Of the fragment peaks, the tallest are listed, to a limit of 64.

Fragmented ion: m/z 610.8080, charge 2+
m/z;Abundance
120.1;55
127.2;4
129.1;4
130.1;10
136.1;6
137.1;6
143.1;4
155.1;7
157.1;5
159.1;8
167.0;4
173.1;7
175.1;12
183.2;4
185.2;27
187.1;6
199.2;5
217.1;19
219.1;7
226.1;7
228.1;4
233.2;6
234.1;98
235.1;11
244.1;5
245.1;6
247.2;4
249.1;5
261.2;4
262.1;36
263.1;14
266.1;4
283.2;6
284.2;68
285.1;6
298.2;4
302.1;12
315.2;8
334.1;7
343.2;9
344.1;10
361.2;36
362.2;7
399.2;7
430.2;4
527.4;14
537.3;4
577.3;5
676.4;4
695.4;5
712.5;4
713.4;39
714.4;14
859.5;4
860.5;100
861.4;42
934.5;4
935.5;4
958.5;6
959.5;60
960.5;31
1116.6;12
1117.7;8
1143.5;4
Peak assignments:
185.2	y1+ +R(+10)
284.2	y2+ +V
399.2	y3+ +D
527.4	y4+ +Q
713.4	y5+ +W
860.5	y6+ +F
959.5	y7+ +V
262.1	b2+ +NF
361.2	b3+ +V
266.1	y2-H2O+
695.4	y5-H2O+
244.1	b2-H2O+
245.1	b2-NH3+
343.2	b3-H2O+
344.1	b3-NH3+
676.4	b5-H2O+
234.1	a2+
120.1	imm(F)
159.1	imm(W)
362.2	b3+ isotope
714.4	y5+ isotope
861.4	y6+ isotope
960.5	y7+ isotope
Shortlist: {"NFVFWQDVR(+10)": "99%"}
Modified residues: a heavy SILAC label on R9
Formula: C52[13C]6H79N11[15N]4O14
Cleavages seen: 7 of 8
Observed mass: 1219.601 Da
Residues the ladder does not order: N1-F2

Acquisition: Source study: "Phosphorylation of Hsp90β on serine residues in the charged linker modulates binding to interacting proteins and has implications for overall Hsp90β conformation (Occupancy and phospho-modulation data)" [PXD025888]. Sample origin: Homo sapiens. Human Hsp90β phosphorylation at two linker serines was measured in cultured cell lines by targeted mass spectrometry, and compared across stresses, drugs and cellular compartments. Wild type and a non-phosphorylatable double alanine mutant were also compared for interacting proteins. Note that the instrument was Orbitrap Fusion. Expect fragment mass errors of up to 0.5 m/z.